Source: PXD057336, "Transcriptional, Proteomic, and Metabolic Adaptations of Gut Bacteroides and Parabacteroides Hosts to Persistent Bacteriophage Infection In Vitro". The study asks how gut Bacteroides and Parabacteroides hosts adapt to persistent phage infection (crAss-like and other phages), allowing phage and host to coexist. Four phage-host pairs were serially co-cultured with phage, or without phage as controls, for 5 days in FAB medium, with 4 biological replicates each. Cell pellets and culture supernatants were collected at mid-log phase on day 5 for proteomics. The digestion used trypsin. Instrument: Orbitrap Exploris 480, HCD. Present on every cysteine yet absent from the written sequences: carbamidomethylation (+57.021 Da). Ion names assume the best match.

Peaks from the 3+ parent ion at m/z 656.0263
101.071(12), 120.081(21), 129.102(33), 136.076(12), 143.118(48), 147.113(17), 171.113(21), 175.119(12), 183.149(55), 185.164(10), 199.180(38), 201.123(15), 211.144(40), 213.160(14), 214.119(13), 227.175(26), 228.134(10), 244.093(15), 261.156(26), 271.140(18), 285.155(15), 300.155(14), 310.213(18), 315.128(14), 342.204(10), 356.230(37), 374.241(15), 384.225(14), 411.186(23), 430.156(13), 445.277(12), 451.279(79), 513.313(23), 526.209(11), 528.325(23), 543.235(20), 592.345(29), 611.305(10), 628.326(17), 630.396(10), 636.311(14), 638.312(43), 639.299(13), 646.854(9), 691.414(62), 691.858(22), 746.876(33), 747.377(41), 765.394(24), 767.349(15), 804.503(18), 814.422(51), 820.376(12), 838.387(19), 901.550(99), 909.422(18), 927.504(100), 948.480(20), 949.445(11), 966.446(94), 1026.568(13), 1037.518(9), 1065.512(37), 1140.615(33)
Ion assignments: {"imm F": 120.081, "y1-H2O": 129.102, "y1": 147.113, "internal-AGV": 228.134, "y2": 261.156, "internal-VPI": 310.213, "y3-H2O": 356.230, "y3": 374.241, "b4-NH3": 411.186, "y4": 445.277, "y8(2+)": 451.279, "y5": 592.345, "b6": 636.311, "y6": 691.414, "b7": 767.349, "y7": 804.503, "b8-H2O": 820.376, "b8": 838.387, "y8": 901.550, "b9": 909.422, "b10": 966.446, "a11": 1037.518, "b11": 1065.512}
Best candidate: EAINHAMAAGVPIVFAINK
Certainty: 0.99
Formula: C89H144N24O24S; Precursor error: +3.3 ppm; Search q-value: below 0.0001; Measured neutral mass: 1965.057 Da; Order not shown by the fragments: E1-A6